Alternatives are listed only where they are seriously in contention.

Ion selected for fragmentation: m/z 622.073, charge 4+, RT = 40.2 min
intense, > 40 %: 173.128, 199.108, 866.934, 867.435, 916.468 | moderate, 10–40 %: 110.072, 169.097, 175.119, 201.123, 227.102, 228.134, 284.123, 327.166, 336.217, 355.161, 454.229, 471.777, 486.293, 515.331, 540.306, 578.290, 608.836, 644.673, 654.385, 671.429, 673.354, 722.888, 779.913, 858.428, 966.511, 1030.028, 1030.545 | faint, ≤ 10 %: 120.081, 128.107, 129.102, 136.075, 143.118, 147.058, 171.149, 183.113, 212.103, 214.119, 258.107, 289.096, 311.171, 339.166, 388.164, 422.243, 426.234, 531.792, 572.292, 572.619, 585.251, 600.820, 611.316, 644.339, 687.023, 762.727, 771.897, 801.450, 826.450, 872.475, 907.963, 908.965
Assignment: SIPEGAVVC(+71.04)NVEHHVGDRGVLAR
P(correct): 0.90
Mods: propionamide on C9 | Calculated monoisotopic mass: 2484.2656 Da | Share of listed intensity explained: 75% | Cleavages seen: 15 of 22 | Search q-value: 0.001 | From protein: Large ribosomal subunit protein uL2z (RPL8A, P46286) | Taxon: Arabidopsis thaliana | Neutral mass: 2484.263 Da | Order not fixed by the main ion series: S1-I2, P3-E4, G5-A6, G16-D17, G19-A22
Identified fragments:
175.119,y1
515.331,y5
671.429,y6
336.217,y6^2+
422.243,y8^2+
471.777,y9^2+
540.306,y10^2+
608.836,y11^2+
673.354,y12^2+
722.888,y13^2+
779.913,y14^2+
866.934,y15^2+
578.290,y15^3+
916.468,y16^2+
611.316,y16^3+
644.339,y17^3+
1030.028,y19^2+
687.023,y19^3+
201.123,b2
826.450,y8-NH3
531.792,y10-NH3^2+
858.428,y15-NH3^2+
907.963,y16-NH3^2+
183.113,b2-H2O
173.128,a2
199.108,int(PE-CO)
214.119,int(NV)
227.102,int(PE)
228.134,int(GAV)
258.107,int(EGA)
284.123,int(PEG)
289.096,int(C(+71.04)N)
355.161,int(PEGA)
388.164,int(VC(+71.04)N)
454.229,int(PEGAV)
110.072,imm(H)
644.673,y17^3+ M+1
867.435,y15^2+ M+1

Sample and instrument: Sampled organism(s): Arabidopsis thaliana. The sample: material: seedlings, 3 days old; strain: Col-0; genotype: pACTIN2::FLAG-eL18y transgenic; extract: anti-FLAG immunoprecipitate; method: in-gel digest, nanoLC-MS/MS Q Exactive. The protein sample was treated with trypsin for digestion. Frag. method: HCD.